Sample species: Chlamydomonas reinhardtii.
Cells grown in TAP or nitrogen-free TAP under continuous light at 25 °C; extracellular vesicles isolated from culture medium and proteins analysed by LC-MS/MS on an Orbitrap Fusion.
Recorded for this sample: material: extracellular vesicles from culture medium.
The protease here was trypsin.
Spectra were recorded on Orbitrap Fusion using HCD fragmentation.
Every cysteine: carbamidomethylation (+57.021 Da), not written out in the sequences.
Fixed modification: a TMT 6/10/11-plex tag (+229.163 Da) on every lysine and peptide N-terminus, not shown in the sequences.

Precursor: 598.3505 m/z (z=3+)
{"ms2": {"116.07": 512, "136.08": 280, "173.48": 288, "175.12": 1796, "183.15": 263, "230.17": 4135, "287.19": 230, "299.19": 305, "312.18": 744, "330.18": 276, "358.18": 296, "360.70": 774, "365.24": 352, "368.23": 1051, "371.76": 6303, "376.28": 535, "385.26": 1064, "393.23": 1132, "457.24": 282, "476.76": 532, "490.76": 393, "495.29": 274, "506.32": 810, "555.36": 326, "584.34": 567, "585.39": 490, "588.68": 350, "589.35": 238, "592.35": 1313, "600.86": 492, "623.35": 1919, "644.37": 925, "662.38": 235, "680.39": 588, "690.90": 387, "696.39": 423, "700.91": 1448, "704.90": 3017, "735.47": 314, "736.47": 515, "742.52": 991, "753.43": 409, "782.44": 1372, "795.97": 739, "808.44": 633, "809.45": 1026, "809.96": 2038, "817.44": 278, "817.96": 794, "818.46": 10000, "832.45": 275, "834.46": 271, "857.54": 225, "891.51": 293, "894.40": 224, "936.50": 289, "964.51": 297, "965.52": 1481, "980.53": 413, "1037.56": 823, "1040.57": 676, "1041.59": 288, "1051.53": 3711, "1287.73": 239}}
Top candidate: YISSQQDKPIR
Reliability: secure
Precursor mass error: +2.7 ppm; Explained intensity: 52%; From protein: Uncharacterized protein (CHLRE_17g744147v5, A0A2K3CS00); Residues: 1497-1507; Neutral mass: 1792.030 Da; Residues the ladder does not order: none
Fragment assignments: 136.08 immonium Y; 175.12 y1; 230.17 whole tag; 365.24 a1; 368.23 y3-NH3; 371.76 y4^2; 385.26 y3; 393.23 b1; 506.32 b2; 592.35 parent-H2O^3; 644.37 y9^2; 662.38 b4-H2O; 680.39 b4; 696.39 b8-NH3^2; 700.91 y10^2; 704.90 b8^2; 742.52 y4; 753.43 b9^2; 808.44 b5; 809.96 b10^2; 857.54 y5; 936.50 b6; 1051.53 b7; 1287.73 y9